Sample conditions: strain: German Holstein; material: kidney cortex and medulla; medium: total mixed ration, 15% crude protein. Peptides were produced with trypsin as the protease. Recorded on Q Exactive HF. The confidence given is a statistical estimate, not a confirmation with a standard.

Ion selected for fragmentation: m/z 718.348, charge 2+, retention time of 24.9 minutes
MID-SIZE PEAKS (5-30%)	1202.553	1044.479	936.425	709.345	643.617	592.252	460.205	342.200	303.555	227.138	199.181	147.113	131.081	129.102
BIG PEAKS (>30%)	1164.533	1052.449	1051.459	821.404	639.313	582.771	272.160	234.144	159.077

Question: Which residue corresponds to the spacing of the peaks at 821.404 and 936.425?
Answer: The gap is 115.021, which matches aspartate (D), residue mass 115.027.

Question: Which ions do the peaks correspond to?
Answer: 147.11 (y1 +K), 234.14 (y2 +S), 592.25 (y5 +DQD), 821.40 (y7 +TK), 936.43 (y8 +D), 1051.46 (y9 +D), 1164.53 (y10 +L), 582.77 (y10^2), 639.31 (y11^2 +L), 159.08 (b2 +SA), 272.16 (b3 +L), 1202.55 (b11), 129.10 (y1-18), 460.21 (y4-17), 131.08 (a2), 709.35 (precursor-18^2), 342.20 (int. LLD)

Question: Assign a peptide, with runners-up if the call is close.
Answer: SALLDDTKDQDSK
Est. probability: 0.99

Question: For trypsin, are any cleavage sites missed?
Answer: Yes: after K8 (1 in all).

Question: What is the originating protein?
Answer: Glutaredoxin-related protein 5, mitochondrial (GLRX5, A6QLZ6), residues 146 to 158.